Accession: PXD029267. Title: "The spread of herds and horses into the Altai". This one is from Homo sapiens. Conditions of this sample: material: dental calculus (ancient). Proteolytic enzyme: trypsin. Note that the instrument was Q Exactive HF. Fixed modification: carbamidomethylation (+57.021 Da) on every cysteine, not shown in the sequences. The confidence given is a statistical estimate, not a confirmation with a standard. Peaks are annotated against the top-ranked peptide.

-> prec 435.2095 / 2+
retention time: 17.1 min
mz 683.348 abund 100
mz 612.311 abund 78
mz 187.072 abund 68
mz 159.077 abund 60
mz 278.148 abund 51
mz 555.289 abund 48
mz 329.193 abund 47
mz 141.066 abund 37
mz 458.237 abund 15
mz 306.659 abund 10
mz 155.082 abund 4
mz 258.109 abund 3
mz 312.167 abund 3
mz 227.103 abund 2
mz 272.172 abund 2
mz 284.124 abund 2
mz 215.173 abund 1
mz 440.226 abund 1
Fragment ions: y2 272.172 | y3 329.193 | y4 458.237 | y5 555.289 | y5++ 278.148 | y6 612.311 | y6++ 306.659 | y7 683.348 | b2 187.072 | b3 258.109 | y3-NH3 312.167 | y4-H2O 440.226 | a2 159.077 | int(GP) 155.082 | int(PQ(deam)) 227.103 | int(GPQ(deam)) 284.124
Candidate sequences:
- GEAGPQ(deam)GPR, probability 99%
Molecular formula: C35H56N12O14
Calculated monoisotopic mass: 868.4039 Da
Precursor error: +0.6 ppm
Matched intensity: 93%
Cleavages seen: 6 of 8
Source protein: Collagen alpha-1(I) chain (COL1A1, P02452)
Position in protein: 353-361
Neutral mass: 868.404 Da
Residues whose order the peaks leave open: G1-E2, P8-R9